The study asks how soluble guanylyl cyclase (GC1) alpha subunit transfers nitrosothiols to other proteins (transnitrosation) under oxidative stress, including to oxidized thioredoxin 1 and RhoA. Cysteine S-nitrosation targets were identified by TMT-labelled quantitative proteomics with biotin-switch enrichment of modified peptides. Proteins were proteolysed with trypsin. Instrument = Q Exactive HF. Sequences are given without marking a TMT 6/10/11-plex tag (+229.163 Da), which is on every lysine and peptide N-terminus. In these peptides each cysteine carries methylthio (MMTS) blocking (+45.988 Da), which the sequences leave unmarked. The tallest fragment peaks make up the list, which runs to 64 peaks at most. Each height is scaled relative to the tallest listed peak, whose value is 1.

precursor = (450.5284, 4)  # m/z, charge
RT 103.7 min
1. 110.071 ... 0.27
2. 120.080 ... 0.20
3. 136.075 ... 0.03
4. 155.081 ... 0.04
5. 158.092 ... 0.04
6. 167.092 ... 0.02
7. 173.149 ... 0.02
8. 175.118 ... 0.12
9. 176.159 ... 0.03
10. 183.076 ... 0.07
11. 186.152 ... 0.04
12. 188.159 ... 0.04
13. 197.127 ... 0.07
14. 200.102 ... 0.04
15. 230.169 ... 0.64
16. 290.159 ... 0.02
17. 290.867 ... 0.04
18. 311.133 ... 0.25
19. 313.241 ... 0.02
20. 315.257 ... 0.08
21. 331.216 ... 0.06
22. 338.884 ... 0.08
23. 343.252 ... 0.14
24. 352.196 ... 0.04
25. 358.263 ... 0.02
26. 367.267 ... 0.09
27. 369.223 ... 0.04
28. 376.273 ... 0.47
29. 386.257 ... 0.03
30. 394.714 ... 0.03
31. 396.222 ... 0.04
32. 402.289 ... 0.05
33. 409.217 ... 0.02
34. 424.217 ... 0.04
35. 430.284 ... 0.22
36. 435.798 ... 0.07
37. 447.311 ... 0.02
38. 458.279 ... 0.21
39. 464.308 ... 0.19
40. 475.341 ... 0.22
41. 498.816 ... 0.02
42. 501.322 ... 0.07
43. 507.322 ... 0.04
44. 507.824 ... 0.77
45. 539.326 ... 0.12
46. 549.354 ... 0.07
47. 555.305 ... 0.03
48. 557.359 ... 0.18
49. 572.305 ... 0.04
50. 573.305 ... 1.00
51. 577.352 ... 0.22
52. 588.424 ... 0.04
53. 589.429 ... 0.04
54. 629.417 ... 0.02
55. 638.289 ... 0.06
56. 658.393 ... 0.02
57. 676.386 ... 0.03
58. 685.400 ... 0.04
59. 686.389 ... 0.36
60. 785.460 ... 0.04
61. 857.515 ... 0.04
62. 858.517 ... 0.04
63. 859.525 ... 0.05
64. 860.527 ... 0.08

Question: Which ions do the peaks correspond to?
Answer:
mz,ion
110.071,H immonium
230.169,intact tag
290.867,y3^3+
315.257,a1
338.884,y5^3+
343.252,b1
358.263,y1-18
367.267,y2^2+
376.273,y1
430.284,a2
435.798,y3^2+
458.279,b2
464.308,y4^2+
498.816,y5-18^2+
507.824,y5^2+
557.359,y6^2+
573.305,b3
658.393,a4
686.389,b4
785.460,b5

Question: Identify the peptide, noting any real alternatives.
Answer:
1. IDDIVSGHKK: firm

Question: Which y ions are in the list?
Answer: y1, y2, y3, y4, y5 and y6.

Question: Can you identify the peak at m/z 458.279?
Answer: The peak at m/z 458.279 belongs to b2, i.e. the first 2 residues (ID), charge 1+.